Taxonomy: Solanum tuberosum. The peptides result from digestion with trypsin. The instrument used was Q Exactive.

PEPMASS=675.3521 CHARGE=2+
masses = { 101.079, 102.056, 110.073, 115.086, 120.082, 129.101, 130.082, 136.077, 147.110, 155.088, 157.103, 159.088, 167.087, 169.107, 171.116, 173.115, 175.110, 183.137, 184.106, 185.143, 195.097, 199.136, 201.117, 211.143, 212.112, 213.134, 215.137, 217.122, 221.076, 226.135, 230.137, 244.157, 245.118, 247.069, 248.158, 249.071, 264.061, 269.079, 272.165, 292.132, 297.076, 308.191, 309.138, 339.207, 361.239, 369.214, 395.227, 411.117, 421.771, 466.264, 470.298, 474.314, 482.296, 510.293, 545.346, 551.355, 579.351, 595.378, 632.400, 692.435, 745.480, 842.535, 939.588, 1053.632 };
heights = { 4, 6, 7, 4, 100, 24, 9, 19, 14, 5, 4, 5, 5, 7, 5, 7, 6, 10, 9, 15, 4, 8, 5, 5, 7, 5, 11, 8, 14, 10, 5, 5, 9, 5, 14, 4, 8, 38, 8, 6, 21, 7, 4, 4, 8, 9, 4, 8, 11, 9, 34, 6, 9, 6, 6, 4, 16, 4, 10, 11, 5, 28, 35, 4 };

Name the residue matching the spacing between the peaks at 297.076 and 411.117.
Gap: 114.041 | Match: asparagine (N) | Residue mass: 114.043

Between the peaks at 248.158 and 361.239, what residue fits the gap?
A difference of 113.081 is observed; it matches leucine or isoleucine (L/I), residue mass 113.084.

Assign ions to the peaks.
120.082,immonium F
129.101,y1-H2O
211.143,int PL
248.158,y2
269.079,a2
297.076,b2
308.191,y6-NH3++
361.239,y3
369.214,int PLSA
395.227,int PPLS
411.117,b3
421.771,y8++
466.264,int PPLSA
470.298,y9++
482.296,int PLSAI
579.351,int PPLSAI
595.378,int PLSAII
632.400,y6
745.480,y7
842.535,y8
939.588,y9
1053.632,y10

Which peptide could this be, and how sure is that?
* FC[Methylthio]NPPLSAIITK, probability 99%

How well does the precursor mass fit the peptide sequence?
The mass error is +1.0 ppm, as the calculated m/z is 675.3514.

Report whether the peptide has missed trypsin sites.
None were missed.

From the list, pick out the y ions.
y2, y3, y6, y7, y8, y9 and y10.